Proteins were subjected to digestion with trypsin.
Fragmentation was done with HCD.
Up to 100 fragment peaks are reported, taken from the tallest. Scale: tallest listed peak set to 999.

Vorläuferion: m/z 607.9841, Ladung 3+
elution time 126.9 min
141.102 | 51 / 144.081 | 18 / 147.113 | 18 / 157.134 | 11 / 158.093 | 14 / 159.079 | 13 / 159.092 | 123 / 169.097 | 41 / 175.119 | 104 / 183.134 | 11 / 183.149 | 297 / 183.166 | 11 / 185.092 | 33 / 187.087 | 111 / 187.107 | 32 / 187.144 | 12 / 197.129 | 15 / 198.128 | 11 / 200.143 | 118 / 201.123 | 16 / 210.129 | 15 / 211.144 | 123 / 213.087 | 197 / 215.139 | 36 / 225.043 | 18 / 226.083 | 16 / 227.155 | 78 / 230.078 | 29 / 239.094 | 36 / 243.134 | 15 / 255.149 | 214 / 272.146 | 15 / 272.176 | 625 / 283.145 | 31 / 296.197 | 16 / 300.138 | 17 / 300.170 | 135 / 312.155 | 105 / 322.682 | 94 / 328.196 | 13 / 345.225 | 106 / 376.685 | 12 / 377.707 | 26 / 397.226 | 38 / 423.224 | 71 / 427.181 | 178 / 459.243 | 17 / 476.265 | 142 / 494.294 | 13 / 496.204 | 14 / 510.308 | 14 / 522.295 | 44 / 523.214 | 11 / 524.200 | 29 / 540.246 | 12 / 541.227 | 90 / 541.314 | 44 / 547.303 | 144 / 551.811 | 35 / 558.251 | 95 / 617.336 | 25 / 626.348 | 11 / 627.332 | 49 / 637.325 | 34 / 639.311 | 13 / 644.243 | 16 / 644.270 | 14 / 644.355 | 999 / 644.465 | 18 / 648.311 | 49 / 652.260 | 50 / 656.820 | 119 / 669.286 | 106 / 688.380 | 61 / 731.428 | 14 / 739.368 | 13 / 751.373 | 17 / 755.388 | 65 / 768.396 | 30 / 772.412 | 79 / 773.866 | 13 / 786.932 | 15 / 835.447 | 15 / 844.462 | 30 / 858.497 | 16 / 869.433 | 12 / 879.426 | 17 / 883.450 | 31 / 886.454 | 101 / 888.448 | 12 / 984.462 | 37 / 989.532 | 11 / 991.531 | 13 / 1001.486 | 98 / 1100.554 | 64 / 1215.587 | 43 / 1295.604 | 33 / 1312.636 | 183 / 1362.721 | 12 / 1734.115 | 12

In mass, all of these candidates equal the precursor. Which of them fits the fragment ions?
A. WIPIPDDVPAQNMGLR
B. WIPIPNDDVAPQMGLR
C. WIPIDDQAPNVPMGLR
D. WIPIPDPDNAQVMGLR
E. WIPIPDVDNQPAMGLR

Choice E (WIPIPDVDNQPAMGLR). Matched ions (b and y): 11 for A, 10 for B, 8 for C, 10 for D and 16 for E.

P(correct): 99%
Annotated peaks: 644.355 -> y_6 | 272.176 -> a_2 | 183.149 -> int IP-CO | 213.087 -> int PD | 1312.636 -> y_12 | 427.181 -> int PDVD | 547.303 -> y_5 | 476.265 -> y_4 | 300.170 -> b_2 | 211.144 -> int IP | 159.092 -> W immonium | 656.820 -> y_12++ | 669.286 -> int PDVDNQ | 345.225 -> y_3 | 312.155 -> int PDV | 175.119 -> y_1 | 886.454 -> y_8 | 1001.486 -> y_9 | 322.682 -> y_6++ | 541.227 -> int PDVDN | 772.412 -> y_7 | 423.224 -> int PIPD | 755.388 -> y_7-NH3 | 1100.554 -> y_10 | 141.102 -> int PA-CO | 648.311 -> y_12-NH3++ | 627.332 -> y_6-NH3 | 522.295 -> int PIPDV | 1215.587 -> y_11 | 169.097 -> int PA | 397.226 -> b_3 | 984.462 -> y_9-NH3 | 185.092 -> int PD-CO | 1295.604 -> y_12-NH3 | 230.078 -> int DN | 459.243 -> y_4-NH3 | 300.138 -> int PAM | 158.093 -> y_1-NH3 | 510.308 -> b_4 | 328.196 -> y_3-NH3 | 869.433 -> y_8-NH3